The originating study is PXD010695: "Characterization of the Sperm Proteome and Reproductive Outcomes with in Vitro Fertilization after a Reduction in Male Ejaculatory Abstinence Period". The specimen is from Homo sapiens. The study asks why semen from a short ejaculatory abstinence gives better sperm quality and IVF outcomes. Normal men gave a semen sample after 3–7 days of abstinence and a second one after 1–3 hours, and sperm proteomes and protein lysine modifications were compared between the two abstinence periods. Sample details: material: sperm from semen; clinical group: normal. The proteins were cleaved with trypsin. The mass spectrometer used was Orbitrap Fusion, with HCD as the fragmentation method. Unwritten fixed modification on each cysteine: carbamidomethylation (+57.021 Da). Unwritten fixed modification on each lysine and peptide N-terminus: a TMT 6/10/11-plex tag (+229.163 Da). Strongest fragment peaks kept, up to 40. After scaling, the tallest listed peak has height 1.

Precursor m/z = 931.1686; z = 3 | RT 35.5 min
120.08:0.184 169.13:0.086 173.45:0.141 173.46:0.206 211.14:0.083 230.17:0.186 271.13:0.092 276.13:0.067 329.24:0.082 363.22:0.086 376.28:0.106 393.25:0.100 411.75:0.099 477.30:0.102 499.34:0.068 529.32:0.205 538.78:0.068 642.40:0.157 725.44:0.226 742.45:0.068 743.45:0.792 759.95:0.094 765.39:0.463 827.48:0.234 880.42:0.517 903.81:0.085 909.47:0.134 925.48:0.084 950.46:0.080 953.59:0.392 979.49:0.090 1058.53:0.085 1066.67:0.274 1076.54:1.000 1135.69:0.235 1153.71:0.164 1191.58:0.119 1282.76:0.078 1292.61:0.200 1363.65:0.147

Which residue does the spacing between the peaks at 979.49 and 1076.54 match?
The observed gap, 97.05, agrees with the residue mass of proline (P), 97.05.

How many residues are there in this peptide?
24 residues long.

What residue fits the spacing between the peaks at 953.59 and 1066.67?
Taking the difference yields 113.08, in agreement with leucine or isoleucine (L/I), residue mass 113.08.

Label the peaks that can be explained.
765.39 = y7 | 880.42 = y8 +N[Deamidated] | 979.49 = y9 +V | 1076.54 = y10 +P | 538.78 = y10++ | 1191.58 = y11 +D | 1292.61 = y12 +T | 1363.65 = y13 +A | 529.32 = b3 +IAD | 642.40 = b4 +L | 743.45 = b5 +T | 953.59 = b7 +PL | 1066.67 = b8 +L | 1153.71 = b9 +S | 1058.53 = y10-H2O | 725.44 = b5-H2O | 1135.69 = b9-H2O | 1282.76 = b10-H2O | 925.48 = precursor-NH3+++ | 211.14 = int PL | 276.13 = int FQ | 120.08 = F immonium | 230.17 = intact tag

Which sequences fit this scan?
IADLTPLLSFQATDPVN[Deamidated]GTVMTTR
Estimated confidence: almost certain, 99%
Other possibilities: none found

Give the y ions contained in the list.
y7, y8, y9, y10, y11, y12 and y13.